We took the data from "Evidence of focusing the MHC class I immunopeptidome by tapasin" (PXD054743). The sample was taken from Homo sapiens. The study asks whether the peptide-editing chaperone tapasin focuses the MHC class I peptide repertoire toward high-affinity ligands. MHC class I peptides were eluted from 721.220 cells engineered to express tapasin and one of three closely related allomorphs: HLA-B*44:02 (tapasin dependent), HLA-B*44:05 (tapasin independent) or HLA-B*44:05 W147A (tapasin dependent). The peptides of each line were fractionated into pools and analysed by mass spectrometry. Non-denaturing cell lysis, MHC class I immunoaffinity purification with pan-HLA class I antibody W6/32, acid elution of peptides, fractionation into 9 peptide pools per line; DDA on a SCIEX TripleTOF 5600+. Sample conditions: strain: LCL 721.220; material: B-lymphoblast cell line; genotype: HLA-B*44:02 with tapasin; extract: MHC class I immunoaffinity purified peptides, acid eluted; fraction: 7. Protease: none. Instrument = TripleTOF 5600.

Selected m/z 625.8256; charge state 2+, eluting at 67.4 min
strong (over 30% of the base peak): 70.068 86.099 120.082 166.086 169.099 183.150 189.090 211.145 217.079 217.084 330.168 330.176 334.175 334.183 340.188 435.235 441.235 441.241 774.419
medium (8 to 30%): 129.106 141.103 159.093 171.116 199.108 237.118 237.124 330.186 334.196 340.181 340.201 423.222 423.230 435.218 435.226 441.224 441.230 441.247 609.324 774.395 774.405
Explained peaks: {"imm. P": 70.07, "imm. L/I": 86.10, "b(2)": 217.08, "y(3)": 334.18, "b(3)": 330.17, "a(2)": 189.09, "y(1)": 166.09, "internal PLE": 340.19, "imm. F": 120.08, "internal PLET": 441.24, "y(4)": 435.23, "y(7)": 774.41, "y(2)": 237.12, "internal PLETPA": 609.32}
Candidate: SEIFPLETPAF
Estimated probability: 99%
Not ruled out: nothing close
PTMs: none
Formula: C60H87N11O18
Calculated mass: 1249.6231 Da
Bonds covered: 7 of 10
Protein match: GMP synthase [glutamine-hydrolyzing] (GMPS, P49915)
Location: 52-62
Taxon: Homo sapiens
Order not fixed by the main ion series: S1-E2, P5-E7